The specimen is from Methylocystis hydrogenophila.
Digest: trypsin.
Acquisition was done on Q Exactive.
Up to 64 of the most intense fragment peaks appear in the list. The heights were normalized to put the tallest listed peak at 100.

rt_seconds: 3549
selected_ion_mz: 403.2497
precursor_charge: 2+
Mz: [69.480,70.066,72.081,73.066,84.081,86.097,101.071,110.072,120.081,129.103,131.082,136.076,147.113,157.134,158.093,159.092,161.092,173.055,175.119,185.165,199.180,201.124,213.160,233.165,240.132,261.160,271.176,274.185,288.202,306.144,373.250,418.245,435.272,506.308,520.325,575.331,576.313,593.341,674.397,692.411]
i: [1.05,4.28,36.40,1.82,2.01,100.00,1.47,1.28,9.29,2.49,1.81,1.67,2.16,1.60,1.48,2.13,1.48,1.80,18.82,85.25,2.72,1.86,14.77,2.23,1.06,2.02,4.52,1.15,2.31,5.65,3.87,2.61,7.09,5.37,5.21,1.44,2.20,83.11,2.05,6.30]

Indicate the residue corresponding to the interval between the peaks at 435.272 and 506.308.
Taking the difference yields 71.036, in agreement with alanine (A), residue mass 71.037.

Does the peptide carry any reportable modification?
None.

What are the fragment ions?
- Imm-V, 72.08
- Imm-L/I, 86.10
- Imm-F, 120.08
- y1-NH3, 158.09
- y1, 175.12
- a2, 185.17
- b2, 213.16
- int. FL-CO, 233.17
- int. FL, 261.16
- y2-NH3, 271.18
- y2, 288.20
- int. SAF, 306.14
- y3-NH3, 418.25
- y3, 435.27
- y4, 506.31
- y5-H2O, 575.33
- y5-NH3, 576.31
- y5, 593.34
- y6-H2O, 674.40
- y6, 692.41

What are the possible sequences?
  LVSAFLR - almost certain, 99%

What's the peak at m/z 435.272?
The identity of the m/z 435.272 peak is y3: the last 3 residues (FLR), charge 1+.

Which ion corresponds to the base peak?
The annotation at m/z 86.097 is Imm-L/I, which stands for the immonium ion of leucine or isoleucine.

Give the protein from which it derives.
Presqualene diphosphate synthase HpnD (hpnD, A0A3G8M1A2, Methylocystis rosea), residues 281 to 287.

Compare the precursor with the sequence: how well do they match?
The m/z calculates to 403.2502, so the error is -1.1 ppm.